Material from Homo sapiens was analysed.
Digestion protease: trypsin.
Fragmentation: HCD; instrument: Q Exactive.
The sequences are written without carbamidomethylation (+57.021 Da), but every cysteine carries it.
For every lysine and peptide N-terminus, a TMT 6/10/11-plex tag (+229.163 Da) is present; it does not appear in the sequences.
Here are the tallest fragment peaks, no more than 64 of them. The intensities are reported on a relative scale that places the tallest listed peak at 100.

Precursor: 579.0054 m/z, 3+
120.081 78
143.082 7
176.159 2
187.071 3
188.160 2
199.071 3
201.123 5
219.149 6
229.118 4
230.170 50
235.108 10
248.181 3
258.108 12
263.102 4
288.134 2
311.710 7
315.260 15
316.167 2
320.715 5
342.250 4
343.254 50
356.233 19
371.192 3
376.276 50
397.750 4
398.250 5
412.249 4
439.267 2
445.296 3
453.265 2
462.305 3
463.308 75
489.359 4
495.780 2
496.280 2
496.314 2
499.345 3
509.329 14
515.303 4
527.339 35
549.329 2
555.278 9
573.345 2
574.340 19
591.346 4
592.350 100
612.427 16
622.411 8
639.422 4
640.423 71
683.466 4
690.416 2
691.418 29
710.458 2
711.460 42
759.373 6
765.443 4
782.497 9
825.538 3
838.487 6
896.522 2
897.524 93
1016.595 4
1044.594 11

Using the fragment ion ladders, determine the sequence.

The neutral mass of the precursor (m/z 579.0054, 3+) is 1733.994 Da.

From a start of water plus a proton (19.018), the y ions read from the C-terminal end:
y1 376.276: +357.258 = K(+229.16)
y2 463.308: +87.032 = S
y3 592.350: +129.042 = E
y4 691.418: +99.068 = V
y5 838.487: +147.069 = F
Delta mass, final y ion to intact peptide (MH+): 896.51 = a stretch that the mass alone does not identify

b ions: N-terminus first, starting mass one proton (1.007):
b1 343.254: +342.247 = L/I with the terminal +229.16
b3 527.339: +184.085 = perhaps P + S (order unknown)
b4 640.423: +113.084 = L/I
b5 711.460: +71.037 = A
b6 782.497: +71.037 = A
b7 897.524: +115.027 = D
b8 1044.594: +147.070 = F

Reading, N- to C-terminus: L{184.085}LAADFVESK (unresolved stretches are given as masses). Any L could be I.

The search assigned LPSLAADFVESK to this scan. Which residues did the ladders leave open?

Gap 184.085 -> PS (184.085)
Calculated mass 1733.997 Da; observed 1733.994 Da.

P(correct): 99%
Assigned peaks: [(592.350, "y3"), (897.524, "b7"), (120.081, "Imm-F"), (463.308, "y2"), (640.423, "b4"), (230.170, "intact tag"), (343.254, "b1"), (376.276, "y1"), (711.460, "b5"), (527.339, "b3"), (691.418, "y4"), (574.340, "y3-18"), (612.427, "a4"), (315.260, "a1"), (509.329, "b3-18"), (258.108, "internal AAD"), (1044.594, "b8"), (235.108, "internal DF-28"), (555.278, "internal PSLAAD"), (782.497, "b6"), (622.411, "b4-18"), (143.082, "internal AA"), (838.487, "y5"), (201.123, "internal SL"), (263.102, "internal DF"), (229.118, "internal VE"), (683.466, "a5"), (1016.595, "a8"), (445.296, "y2-18"), (371.192, "internal LAAD"), (187.071, "internal AD"), (499.345, "a3")]